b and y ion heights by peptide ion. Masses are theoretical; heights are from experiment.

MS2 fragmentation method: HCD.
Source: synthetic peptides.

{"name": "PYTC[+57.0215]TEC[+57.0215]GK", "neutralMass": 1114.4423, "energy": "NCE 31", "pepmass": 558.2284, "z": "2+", "mz_values": [147.113, 204.134, 261.123, 362.171, 364.165, 493.208, 594.255, 754.286, 855.333, 1018.397], "intensity_values": [4, 4, 28, 6, 14, 4, 13, 23, 100, 46], "ann": ["y1", "y2", "b2", "b3", "y3", "y4", "y5", "y6", "y7", "y8"]}

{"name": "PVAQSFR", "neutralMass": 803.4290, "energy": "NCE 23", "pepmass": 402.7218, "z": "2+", "mz_values": [175.119, 197.128, 268.166, 304.661, 322.187, 354.195, 396.224, 409.219, 483.256, 537.278, 608.315, 707.383], "intensity_values": [2, 32, 7, 1, 1, 1, 2, 7, 1, 12, 100, 24], "ann": ["y1", "b2", "b3", "y5 2+", "y2", "y6 2+", "b4", "y3", "b5", "y4", "y5", "y6"]}

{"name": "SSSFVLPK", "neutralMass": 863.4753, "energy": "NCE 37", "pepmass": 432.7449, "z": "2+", "mz_values": [147.113, 175.071, 244.166, 262.103, 302.197, 357.250, 409.172, 456.318, 508.240, 603.386, 690.419, 777.451], "intensity_values": [15, 14, 100, 1, 1, 17, 1, 7, 1, 4, 4, 1], "ann": ["y1", "b2", "y2", "b3", "y5 2+", "y3", "b4", "y4", "b5", "y5", "y6", "y7"]}

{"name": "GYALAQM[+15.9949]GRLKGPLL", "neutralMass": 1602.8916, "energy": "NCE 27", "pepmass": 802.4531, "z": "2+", "mz_values": [221.092, 245.186, 292.129, 342.239, 399.260, 405.213, 476.250, 527.355, 564.832, 600.350, 603.327, 604.309, 631.837, 640.439, 656.892, 680.364, 692.411, 736.906, 751.344, 773.942, 796.540, 808.366, 853.562, 964.467, 1000.597, 1077.551, 1128.656, 1199.693, 1205.646, 1262.667, 1312.777, 1383.814], "intensity_values": [31, 5, 100, 27, 57, 24, 20, 22, 10, 24, 5, 7, 12, 8, 35, 7, 33, 29, 4, 3, 4, 1, 23, 7, 17, 13, 26, 34, 46, 16, 6, 3], "ann": ["b2", "y2", "b3", "y3", "y4", "b4", "b5", "y5", "y10 2+", "y11 2+", "b11 2+", "b6", "b12 2+", "y6", "y12 2+", "b13 2+", "y13 2+", "b14 2+", "b7", "y14 2+", "y7", "b8", "y8", "b9", "y9", "b10", "y10", "y11", "b11", "b12", "y12", "y13"]}

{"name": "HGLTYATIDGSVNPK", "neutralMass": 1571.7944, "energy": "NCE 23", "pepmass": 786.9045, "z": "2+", "mz_values": [147.113, 195.088, 244.166, 308.172, 358.208, 409.219, 572.283, 601.330, 643.320, 716.357, 744.367, 857.452, 930.489, 972.479, 1001.526, 1164.589, 1215.600, 1265.637, 1329.643, 1378.721, 1435.743], "intensity_values": [27, 85, 60, 72, 46, 31, 23, 70, 60, 49, 18, 31, 42, 65, 74, 67, 18, 100, 86, 80, 50], "ann": ["y1", "b2", "y2", "b3", "y3", "b4", "b5", "y6", "b6", "y7", "b7", "b8", "y9", "b9", "y10", "y11", "b12", "y12", "b13", "y13", "y14"]}

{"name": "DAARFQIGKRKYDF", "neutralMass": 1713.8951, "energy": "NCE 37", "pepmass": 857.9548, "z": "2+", "mz_values": [166.086, 187.071, 258.108, 414.210, 577.819, 636.370, 689.337, 717.902, 728.373, 729.404, 764.923, 775.415, 800.441, 802.421, 856.468, 859.442, 913.489, 987.537, 1026.573, 1143.638, 1154.632, 1301.700], "intensity_values": [5, 26, 11, 21, 3, 20, 9, 49, 6, 5, 5, 100, 72, 12, 5, 8, 17, 16, 12, 6, 12, 14], "ann": ["y1", "b2", "b3", "b4", "y9 2+", "b11 2+", "b6", "b12 2+", "y5", "y11 2+", "y12 2+", "b13 2+", "y13 2+", "b7", "y6", "b8", "y7", "b9", "y8", "b10", "y9", "y10"]}

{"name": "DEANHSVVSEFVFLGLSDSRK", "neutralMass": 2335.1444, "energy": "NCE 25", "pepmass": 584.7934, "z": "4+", "mz_values": [147.113, 245.077, 377.162, 381.709, 426.696, 438.251, 495.596, 511.785, 534.733, 561.319, 592.305, 634.854, 636.339, 674.353, 698.032, 699.375, 705.389, 742.891, 753.316, 762.410, 792.425, 852.385, 875.495, 1068.459], "intensity_values": [8, 21, 5, 8, 4, 7, 6, 22, 5, 18, 11, 51, 7, 14, 59, 39, 5, 100, 34, 25, 76, 12, 5, 6], "ann": ["y1", "b2", "b7 2+", "y7 2+", "b8 2+", "y8 2+", "y13 3+", "y9 2+", "b10 2+", "y10 2+", "y5", "y11 2+", "y17 3+", "y18 3+", "y19 3+", "y12 2+", "y6", "y13 2+", "b7", "y7", "y14 2+", "b8", "y8", "b10"]}

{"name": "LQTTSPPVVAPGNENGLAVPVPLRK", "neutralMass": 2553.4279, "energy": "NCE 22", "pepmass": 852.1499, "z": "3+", "mz_values": [147.113, 242.150, 343.198, 444.245, 513.351, 531.277, 709.472, 780.946, 816.465, 964.060, 1012.586, 1056.102, 1106.626, 1157.150], "intensity_values": [3, 46, 14, 4, 3, 11, 9, 4, 9, 7, 100, 19, 18, 58], "ann": ["y1", "b2", "b3", "b4", "y4", "b5", "y6", "y15 2+", "y16 2+", "y19 2+", "y20 2+", "y21 2+", "y22 2+", "y23 2+"]}